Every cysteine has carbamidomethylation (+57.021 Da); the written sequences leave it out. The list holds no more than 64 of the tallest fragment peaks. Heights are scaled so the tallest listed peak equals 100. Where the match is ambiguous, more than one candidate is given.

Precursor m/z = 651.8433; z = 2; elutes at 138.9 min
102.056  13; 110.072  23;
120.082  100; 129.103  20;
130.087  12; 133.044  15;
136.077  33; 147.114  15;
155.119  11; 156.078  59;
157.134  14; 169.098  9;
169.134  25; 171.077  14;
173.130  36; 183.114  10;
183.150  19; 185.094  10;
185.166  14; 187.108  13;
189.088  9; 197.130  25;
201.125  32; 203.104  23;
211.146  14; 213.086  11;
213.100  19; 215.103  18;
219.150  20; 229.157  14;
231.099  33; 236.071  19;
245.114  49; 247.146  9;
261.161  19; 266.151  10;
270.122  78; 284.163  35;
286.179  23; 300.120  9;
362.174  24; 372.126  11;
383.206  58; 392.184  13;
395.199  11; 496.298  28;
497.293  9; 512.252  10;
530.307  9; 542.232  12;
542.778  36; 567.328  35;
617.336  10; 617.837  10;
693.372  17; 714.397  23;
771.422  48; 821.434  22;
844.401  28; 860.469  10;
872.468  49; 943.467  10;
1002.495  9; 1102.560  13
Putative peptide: LSTETGFALLGGH, almost certain, 99%
Error: +8.0 ppm
Bond coverage: 9 of 12
Protein's organism: Homo sapiens
Ions assigned:
156.08,y1
213.10,y2
270.12,y3
383.21,y4
567.33,y6
714.40,y7
771.42,y8
872.47,y9
1102.56,y11
201.13,b2
542.78,y11-H2O++
183.11,b2-H2O
173.13,a2
171.08,internal ST-H2O
189.09,internal ST
203.10,internal TE-CO
213.09,internal TE-H2O
231.10,internal TE
102.06,immonium E
110.07,immonium H
120.08,immonium F

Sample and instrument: The sample was sourced from Homo sapiens. Sample details: method: Q Exactive, LC-MS/MS. Fragmentation method: HCD.